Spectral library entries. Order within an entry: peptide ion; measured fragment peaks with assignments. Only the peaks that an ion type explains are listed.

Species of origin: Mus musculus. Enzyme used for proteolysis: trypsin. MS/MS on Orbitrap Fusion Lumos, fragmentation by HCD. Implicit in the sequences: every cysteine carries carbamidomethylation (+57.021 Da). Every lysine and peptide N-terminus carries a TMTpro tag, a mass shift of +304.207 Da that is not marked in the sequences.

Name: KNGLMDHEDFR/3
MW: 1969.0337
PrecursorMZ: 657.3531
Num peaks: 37
110.0714 3 Imm-H
120.0809 2 Imm-F
158.0925 2 y(1)-NH3
175.1191 12 y(1)
267.1093 1 int(HE)
304.1772 1 y(2)-H2O
305.1611 5 y(2)-NH3
305.2148 4 cleaved tag
322.1877 100 y(2)
364.1255 1 int(DHE-H2O)
369.2625 3 b(1)++
382.1352 2 int(DHE)
426.2842 2 b(2)++
437.2148 6 y(3)
454.7948 3 b(3)++
497.1632 1 int(DHED)
511.3370 5 b(4)++
566.2590 2 y(4)
576.8572 3 b(5)++
634.3710 23 b(6)++
651.3487 3 prec-H2O+++
651.6798 4 prec-NH3+++
686.2911 2 y(5)-NH3
702.9006 3 b(7)++
703.3173 54 y(5)
767.4251 3 b(8)++
801.3135 1 y(6)-NH3
815.9324 2 b(9)-H2O++
816.4213 2 b(9)-NH3++
818.3427 4 y(6)
824.9360 18 b(9)++
949.3851 5 y(7)
1062.4675 1 y(8)
1119.4890 4 y(9)
1216.5107 1 y(10)-NH3
1233.5345 5 y(10)
1267.7349 1 b(6)
ID confidence: almost certain, 99%

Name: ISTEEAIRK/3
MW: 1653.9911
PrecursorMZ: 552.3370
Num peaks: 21
102.0549 13 Imm-E
305.2142 87 cleaved tag
390.3039 21 a(1)
396.2745 44 y(4)++
418.2985 67 b(1)
451.3204 100 y(1)
460.7957 54 y(5)++
505.3322 19 b(2)
590.3945 57 y(2)-NH3
602.8467 15 b(8)++
606.3781 25 b(3)
619.3577 25 y(8)++
703.4818 21 y(3)-NH3
735.4222 70 b(4)
774.5188 12 y(4)-NH3
791.5446 11 y(4)
864.4642 65 b(5)
935.5005 29 b(6)
1150.6768 16 y(7)
1220.6770 10 y(8)-NH3
1237.7070 48 y(8)
ID confidence: almost certain, 99%

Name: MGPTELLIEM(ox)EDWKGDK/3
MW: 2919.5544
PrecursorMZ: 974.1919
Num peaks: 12
305.2154 65 cleaved tag
408.2590 32 a(1)
436.2552 48 b(1)
451.3203 100 y(1)
493.2758 36 b(2)
621.3785 25 y(5)++
623.3705 52 y(3)
820.4192 68 b(5)
933.5102 56 b(6)
952.8632 27 prec-CH4SO+++
1046.5903 40 b(7)
1159.6637 20 b(8)
ID confidence: almost certain, 99%

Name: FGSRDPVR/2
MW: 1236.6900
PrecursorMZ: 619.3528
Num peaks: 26
157.1084 1 y(1)-H2O
158.0924 1 y(1)-NH3
169.1337 2 int(PV-CO)
175.1190 25 y(1)
197.1285 2 int(PV)
305.2144 1 cleaved tag
353.2300 4 y(3)-H2O
354.2137 5 y(3)-NH3
371.2403 100 y(3)
424.2888 1 a(1)
434.2363 5 b(5)++
452.2836 3 b(1)
469.2409 2 y(4)-NH3
486.2675 3 y(4)
509.3047 1 b(2)
532.2981 2 b(7)++
596.3389 1 b(3)
610.3483 6 prec-H2O++
610.8398 37 prec-NH3++
724.4434 1 a(4)
735.4120 1 b(4)-NH3
752.4377 4 b(4)
786.4229 1 y(7)
849.4530 2 b(5)-H2O
850.4388 14 b(5)-NH3
867.4652 77 b(5)
ID confidence: almost certain, 99%

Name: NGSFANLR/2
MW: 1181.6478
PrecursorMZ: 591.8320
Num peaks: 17
120.0805 21 Imm-F
175.1191 89 y(1)
271.1768 11 y(2)-NH3
288.2034 15 y(2)
305.2150 100 cleaved tag
385.2200 12 y(3)-NH3
419.2576 100 b(1)
476.2809 13 b(2)
545.2979 12 b(3)-H2O
563.3116 31 b(3)
582.8275 10 prec-H2O++
583.3169 39 prec-NH3++
710.3821 40 b(4)
764.4025 26 y(7)
781.4203 37 b(5)
878.4465 24 b(6)-NH3
895.4526 46 b(6)
ID confidence: almost certain, 99%